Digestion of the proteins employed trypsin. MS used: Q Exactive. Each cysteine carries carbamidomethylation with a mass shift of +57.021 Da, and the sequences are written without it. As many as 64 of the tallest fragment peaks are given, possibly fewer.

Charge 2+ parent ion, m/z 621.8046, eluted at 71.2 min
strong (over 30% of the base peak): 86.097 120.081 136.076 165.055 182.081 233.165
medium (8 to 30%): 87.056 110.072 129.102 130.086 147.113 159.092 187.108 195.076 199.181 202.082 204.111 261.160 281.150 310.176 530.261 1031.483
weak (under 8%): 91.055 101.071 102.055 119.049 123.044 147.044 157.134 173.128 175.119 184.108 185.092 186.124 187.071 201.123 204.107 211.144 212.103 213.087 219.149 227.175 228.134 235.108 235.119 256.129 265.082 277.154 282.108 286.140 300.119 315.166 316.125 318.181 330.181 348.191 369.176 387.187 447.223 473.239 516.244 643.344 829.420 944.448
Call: FIGESLNSNVY
Probability correct: 99%
Formula: C56H83N13O19 | Intensity explained: 57% | Precursor neutral mass: 1241.595 Da | Peptide ends: one end was not made by the enzyme
Interpreted peaks:
86.097	imm(L/I)
87.056	imm(N)
102.055	imm(E)
120.081	imm(F)
136.076	imm(Y)
173.128	SL-28 internal
182.081	y1
187.071	GE internal
201.123	SL internal
202.082	NS internal
228.134	LN internal
233.165	a2
261.160	b2
281.150	y2
315.166	SLN internal
316.125	NSN internal
318.181	b3
387.187	IGES internal
447.223	b4
516.244	b5-18
944.448	b9-18